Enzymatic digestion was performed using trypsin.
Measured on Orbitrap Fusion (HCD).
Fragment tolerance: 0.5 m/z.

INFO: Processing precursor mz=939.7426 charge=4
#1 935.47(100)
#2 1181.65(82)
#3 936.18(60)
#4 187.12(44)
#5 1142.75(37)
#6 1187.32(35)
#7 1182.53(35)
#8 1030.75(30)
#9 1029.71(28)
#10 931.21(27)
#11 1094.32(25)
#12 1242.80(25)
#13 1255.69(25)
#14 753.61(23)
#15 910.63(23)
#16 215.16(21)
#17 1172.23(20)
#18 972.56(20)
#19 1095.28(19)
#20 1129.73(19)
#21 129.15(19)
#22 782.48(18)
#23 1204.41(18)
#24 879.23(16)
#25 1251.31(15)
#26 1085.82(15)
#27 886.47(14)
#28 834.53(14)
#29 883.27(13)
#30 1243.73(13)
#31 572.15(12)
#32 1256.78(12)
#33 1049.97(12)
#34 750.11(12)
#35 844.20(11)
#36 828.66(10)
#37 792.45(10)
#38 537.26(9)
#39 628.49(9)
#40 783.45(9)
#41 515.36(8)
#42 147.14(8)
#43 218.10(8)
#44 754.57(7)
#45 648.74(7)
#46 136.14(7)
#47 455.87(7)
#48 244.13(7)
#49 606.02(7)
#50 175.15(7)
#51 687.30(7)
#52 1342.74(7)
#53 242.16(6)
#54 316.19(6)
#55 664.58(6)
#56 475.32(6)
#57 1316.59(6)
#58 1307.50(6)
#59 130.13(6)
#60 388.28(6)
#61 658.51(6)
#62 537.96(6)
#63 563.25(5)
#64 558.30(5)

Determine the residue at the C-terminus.
The residue is lysine (K).

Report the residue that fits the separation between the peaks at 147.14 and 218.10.
Gap 70.96: alanine (A), residue mass 71.04.

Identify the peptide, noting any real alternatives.
TITVTRLEDLLQDAQDEKEQLNEYKGHLSGLAK - firm

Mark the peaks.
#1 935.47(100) p-H2O⁴⁺
#2 1181.65(82) y31³⁺
#3 936.18(60) ?
#4 187.12(44) a2
#5 1142.75(37) b10
#6 1187.32(35) y21²⁺
#7 1182.53(35) ?
#8 1030.75(30) ?
#9 1029.71(28) b9
#10 931.21(27) ?
#11 1094.32(25) y19²⁺
#12 1242.80(25) ?
#13 1255.69(25) b11
#14 753.61(23) y20³⁺
#15 910.63(23) y9
#16 215.16(21) b2
#17 1172.23(20) ?
#18 972.56(20) y17²⁺
#19 1095.28(19) ?
#20 1129.73(19) y20²⁺
#21 129.15(19) y1-H2O
#22 782.48(18) y8
#23 1204.41(18) ?
#24 879.23(16) ?
#25 1251.31(15) y22²⁺
#26 1085.82(15) ?
#27 886.47(14) ?
#28 834.53(14) y22³⁺
#29 883.27(13) ?
#30 1243.73(13) ?
#31 572.15(12) b10²⁺
#32 1256.78(12) b11+i
#33 1049.97(12) ?
#34 750.11(12) b13²⁺
#35 844.20(11) y15²⁺
#36 828.66(10) ?
#37 792.45(10) ?
#38 537.26(9) y10²⁺
#39 628.49(9) b11²⁺
#40 783.45(9) y8+i
#41 515.36(8) b9²⁺
#42 147.14(8) y1
#43 218.10(8) y2
#44 754.57(7) ?
#45 648.74(7) y17³⁺
#46 136.14(7) imm Y
#47 455.87(7) y9²⁺
#48 244.13(7) ?
#49 606.02(7) y16³⁺
#50 175.15(7) ?
#51 687.30(7) y18³⁺
#52 1342.74(7) ?
#53 242.16(6) ?
#54 316.19(6) b3
#55 664.58(6) ?
#56 475.32(6) y5
#57 1316.59(6) y12
#58 1307.50(6) ?
#59 130.13(6) ?
#60 388.28(6) y4
#61 658.51(6) ?
#62 537.96(6) ?
#63 563.25(5) ?
#64 558.30(5) ?

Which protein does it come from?
Plectin (Plec, Q9QXS1), residues 899 to 931.